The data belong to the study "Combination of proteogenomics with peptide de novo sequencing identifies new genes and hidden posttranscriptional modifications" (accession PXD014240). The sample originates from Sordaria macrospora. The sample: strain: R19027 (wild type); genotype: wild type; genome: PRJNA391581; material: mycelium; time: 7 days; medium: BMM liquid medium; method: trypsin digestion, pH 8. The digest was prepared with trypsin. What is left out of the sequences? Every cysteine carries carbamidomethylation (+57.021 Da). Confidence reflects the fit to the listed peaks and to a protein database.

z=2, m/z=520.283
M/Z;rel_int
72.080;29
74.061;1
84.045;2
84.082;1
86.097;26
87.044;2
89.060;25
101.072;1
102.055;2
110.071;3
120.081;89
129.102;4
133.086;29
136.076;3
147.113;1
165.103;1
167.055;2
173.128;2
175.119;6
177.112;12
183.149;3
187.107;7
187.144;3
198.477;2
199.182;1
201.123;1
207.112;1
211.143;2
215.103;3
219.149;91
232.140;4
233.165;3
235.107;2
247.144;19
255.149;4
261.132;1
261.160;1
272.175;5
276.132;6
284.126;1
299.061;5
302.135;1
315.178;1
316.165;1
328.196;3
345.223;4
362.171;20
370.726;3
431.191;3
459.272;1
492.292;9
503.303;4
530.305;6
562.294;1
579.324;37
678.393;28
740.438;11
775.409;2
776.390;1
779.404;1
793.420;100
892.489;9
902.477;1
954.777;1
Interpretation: FVDVSFLGR
Probability: 99%
Formula: C49H74N12O13 | Theoretical neutral mass: 1038.5498 Da | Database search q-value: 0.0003 | Species: Sordaria macrospora | Precursor neutral mass: 1038.551 Da | Cleavage: one end was not made by the enzyme
Fragment matches:
  72.080 imm. V
  86.097 imm. L/I
  120.081 imm. F
  175.119 y1
  187.107 int(VS)
  207.112 int(SF-CO)
  215.103 int(VD)
  219.149 a2
  232.140 y2
  233.165 int(FL-CO)
  235.107 int(SF)
  247.144 b2
  261.160 int(FL)
  284.126 int(DVS-H2O)
  302.135 int(DVS)
  328.196 y3-NH3
  345.223 y3
  362.171 b3
  492.292 y4
  562.294 y5-NH3
  579.324 y5
  678.393 y6
  775.409 y7-H2O
  776.390 y7-NH3
  793.420 y7
  892.489 y8